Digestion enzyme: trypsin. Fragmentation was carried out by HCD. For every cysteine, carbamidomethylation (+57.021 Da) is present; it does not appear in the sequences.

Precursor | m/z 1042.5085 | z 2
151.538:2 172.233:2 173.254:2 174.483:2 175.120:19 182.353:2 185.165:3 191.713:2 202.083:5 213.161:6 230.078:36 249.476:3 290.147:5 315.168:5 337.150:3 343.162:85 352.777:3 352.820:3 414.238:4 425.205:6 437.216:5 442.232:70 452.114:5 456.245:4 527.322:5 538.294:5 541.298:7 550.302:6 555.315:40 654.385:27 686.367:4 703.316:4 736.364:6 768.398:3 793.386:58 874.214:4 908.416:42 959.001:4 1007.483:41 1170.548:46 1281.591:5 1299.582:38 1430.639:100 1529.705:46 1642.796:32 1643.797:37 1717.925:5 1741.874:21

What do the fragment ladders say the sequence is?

For the precursor at m/z 1042.5085 in charge state 2+, the neutral mass is 2083.002 Da.

y series from the C-terminal end, starting value H2O + H+ (19.018):
y1 175.120: +156.102 = R
y2 290.147: +115.027 = D
y3 437.216: +147.069 = F
y4 550.302: +113.086 = L/I
y(n) 736.364: +186.062 = possibly W, or A + D, or E + G
y(n) 793.386: +57.022 = G
y(n) 908.416: +115.030 = D
y(n) 1007.483: +99.067 = V
y(n) 1170.548: +163.065 = Y
y(n) 1299.582: +129.034 = E
y(n) 1430.639: +131.057 = M
y(n) 1529.705: +99.066 = V
y(n) 1642.796: +113.091 = L/I
Step from the final y ion to the whole peptide (MH+): 441.21 = an open gap

Start at 1.007 (a proton) and follow the b series from the N-terminus:
b2 230.078: +229.071 = possibly D + N
b3 343.162: +113.084 = L/I
b4 442.232: +99.070 = V
b5 555.315: +113.083 = L/I
b6 654.385: +99.070 = V

Result: [229.071 Da]LVLVMEYVDG[186.062 Da]LFDR, incomplete where a mass is shown. Mass does not tell L from I, so L stands for either.

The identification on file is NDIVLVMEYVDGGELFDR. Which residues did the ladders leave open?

229.071 Da is ND, whose residues add up to 229.070.
186.062 Da is GE, whose residues add up to 186.064.
The whole peptide comes to 2082.993 Da, against 2083.002 measured.

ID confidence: 99%
Peak annotations: 1430.639 is y12; 343.162 is b3; 442.232 is b4; 793.386 is y7; 1170.548 is y10; 1529.705 is y13; 908.416 is y8; 1007.483 is y9; 555.315 is b5; 1299.582 is y11; 1643.797 is y14 isotope; 230.078 is b2; 1642.796 is y14; 654.385 is b6; 175.120 is y1; 550.302 is y4; 213.161 is internal IV; 736.364 is y6; 425.205 is b4-NH3; 315.168 is a3; 437.216 is y3; 1281.591 is y11-H2O; 527.322 is a5; 538.294 is b5-NH3; 202.083 is a2; 290.147 is y2; 414.238 is a4; 768.398 is b7-NH3; 185.165 is internal IV-CO